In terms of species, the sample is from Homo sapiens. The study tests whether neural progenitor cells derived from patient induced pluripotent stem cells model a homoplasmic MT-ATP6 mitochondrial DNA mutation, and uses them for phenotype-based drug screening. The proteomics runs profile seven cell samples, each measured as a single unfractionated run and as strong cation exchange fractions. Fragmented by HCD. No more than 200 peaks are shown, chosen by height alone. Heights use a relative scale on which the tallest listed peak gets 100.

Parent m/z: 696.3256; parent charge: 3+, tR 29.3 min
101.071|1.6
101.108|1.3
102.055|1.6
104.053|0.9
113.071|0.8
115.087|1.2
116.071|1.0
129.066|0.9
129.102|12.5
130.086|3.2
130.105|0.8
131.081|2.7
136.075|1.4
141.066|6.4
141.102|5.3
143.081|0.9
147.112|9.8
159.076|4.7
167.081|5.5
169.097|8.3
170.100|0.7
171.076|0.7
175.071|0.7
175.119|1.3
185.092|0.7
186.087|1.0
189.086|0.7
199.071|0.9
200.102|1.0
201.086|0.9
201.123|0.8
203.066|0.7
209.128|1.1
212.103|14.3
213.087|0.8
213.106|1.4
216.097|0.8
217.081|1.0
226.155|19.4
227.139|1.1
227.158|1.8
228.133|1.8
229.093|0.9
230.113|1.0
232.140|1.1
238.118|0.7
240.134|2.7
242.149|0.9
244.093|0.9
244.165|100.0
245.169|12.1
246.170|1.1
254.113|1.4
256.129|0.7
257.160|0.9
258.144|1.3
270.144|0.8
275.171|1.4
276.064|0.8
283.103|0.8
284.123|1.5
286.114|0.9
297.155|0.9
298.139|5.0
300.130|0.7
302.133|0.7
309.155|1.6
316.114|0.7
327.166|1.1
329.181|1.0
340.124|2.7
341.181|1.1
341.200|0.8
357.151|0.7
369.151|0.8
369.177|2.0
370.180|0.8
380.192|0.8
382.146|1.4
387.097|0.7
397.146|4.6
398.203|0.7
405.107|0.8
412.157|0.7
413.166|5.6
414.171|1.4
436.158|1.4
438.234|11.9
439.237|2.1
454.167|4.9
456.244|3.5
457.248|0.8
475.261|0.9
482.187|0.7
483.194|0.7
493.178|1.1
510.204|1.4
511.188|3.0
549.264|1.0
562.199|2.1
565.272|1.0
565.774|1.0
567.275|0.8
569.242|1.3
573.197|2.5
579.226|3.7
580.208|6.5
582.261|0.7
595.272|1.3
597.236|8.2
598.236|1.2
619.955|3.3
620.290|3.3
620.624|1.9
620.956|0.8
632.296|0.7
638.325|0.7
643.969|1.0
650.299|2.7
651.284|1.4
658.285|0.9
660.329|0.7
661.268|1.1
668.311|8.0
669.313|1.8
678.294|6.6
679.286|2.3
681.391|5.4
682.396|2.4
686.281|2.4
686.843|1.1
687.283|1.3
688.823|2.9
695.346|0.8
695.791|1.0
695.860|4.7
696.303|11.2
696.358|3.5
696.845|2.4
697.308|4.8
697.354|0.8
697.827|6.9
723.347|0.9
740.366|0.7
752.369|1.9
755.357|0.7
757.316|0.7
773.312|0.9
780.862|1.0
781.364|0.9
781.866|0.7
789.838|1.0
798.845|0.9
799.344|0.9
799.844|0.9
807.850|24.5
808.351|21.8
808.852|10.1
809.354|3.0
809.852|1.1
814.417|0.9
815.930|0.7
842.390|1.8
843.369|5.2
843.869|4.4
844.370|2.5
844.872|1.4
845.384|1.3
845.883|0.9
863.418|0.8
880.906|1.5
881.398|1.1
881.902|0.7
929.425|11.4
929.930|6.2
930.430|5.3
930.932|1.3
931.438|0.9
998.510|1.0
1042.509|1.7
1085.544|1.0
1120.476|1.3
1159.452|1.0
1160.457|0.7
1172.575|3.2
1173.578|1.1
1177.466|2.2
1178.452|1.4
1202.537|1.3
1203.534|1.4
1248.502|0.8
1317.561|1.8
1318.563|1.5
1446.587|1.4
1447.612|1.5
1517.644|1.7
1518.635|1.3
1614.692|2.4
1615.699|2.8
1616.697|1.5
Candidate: ASAPAEDC(cam)ISSSTEPKPDPK 99%
Modified residues: carbamidomethylation on C8
Formula: C86H139N23O35S
Monoisotopic mass: 2085.9525 Da
Precursor error: +1.2 ppm
Matched intensity: 64%
Source protein: Cytoskeleton-associated protein 5 (CKAP5, Q14008)
Species: Homo sapiens
Neutral mass: 2085.955 Da
Assigned peaks: 147.112 -> y(1), 244.165 -> y(2), 456.244 -> y(4), 681.391 -> y(6), 341.200 -> y(6)++, 998.510 -> y(9), 1085.544 -> y(10), 1172.575 -> y(11), 723.347 -> y(13)++, 780.862 -> y(14)++, 880.906 -> y(16)++, 929.425 -> y(17)++, 619.955 -> y(17)+++, 159.076 -> b(2), 230.113 -> b(3), 327.166 -> b(4), 398.203 -> b(5), 129.102 -> y(1)-H2O, 130.086 -> y(1)-NH3, 226.155 -> y(2)-H2O, 227.139 -> y(2)-NH3, 341.181 -> y(3)-H2O, 438.234 -> y(4)-H2O, 141.066 -> b(2)-H2O, 212.103 -> b(3)-H2O, 309.155 -> b(4)-H2O, 380.192 -> b(5)-H2O, 1614.692 -> b(16)-NH3, 807.850 -> b(16)-NH3++, 131.081 -> a(2), 141.102 -> AP-CO internal, 169.097 -> AP internal, 171.076 -> ST-H2O internal, 175.071 -> SS internal, 185.092 -> PD-CO internal, 189.086 -> ST internal, 201.086 -> AE internal, 201.123 -> IS internal, 213.087 -> PD internal, 238.118 -> SAP-H2O internal, 240.134 -> APA internal, 256.129 -> SAP internal, 276.064 -> DC(cam) internal, 298.139 -> PAE internal, 316.114 -> AED internal, 369.177 -> APAE internal, 387.097 -> EDC(cam)-H2O internal, 405.107 -> EDC(cam) internal, 413.166 -> PAED internal, 573.197 -> PAEDC(cam) internal, 686.281 -> PAEDC(cam)I internal, 101.108 -> Imm-K, 102.055 -> Imm-E, 130.105 -> y(1)-H2O M+1, 170.100 -> AP internal M+1, 213.106 -> b(3)-H2O M+1, 227.158 -> y(2)-H2O M+1, 245.169 -> y(2) M+1, 246.170 -> y(2) M+2, 370.180 -> APAE internal M+1, 414.171 -> PAED internal M+1, 439.237 -> y(4)-H2O M+1, 457.248 -> y(4) M+1, 620.290 -> y(17)+++ M+1, 620.624 -> y(17)+++ M+2, 620.956 -> y(17)+++ M+3, 682.396 -> y(6) M+1, 687.283 -> PAEDC(cam)I internal M+1, 781.364 -> y(14)++ M+1, 781.866 -> y(14)++ M+2, 808.351 -> b(16)-NH3++ M+1, 808.852 -> b(16)-NH3++ M+2, 809.354 -> b(16)-NH3++ M+3, 929.930 -> y(17)++ M+1, 930.430 -> y(17)++ M+2, 930.932 -> y(17)++ M+3, 1173.578 -> y(11) M+1, 1615.699 -> b(16)-NH3 M+1, 1616.697 -> b(16)-NH3 M+2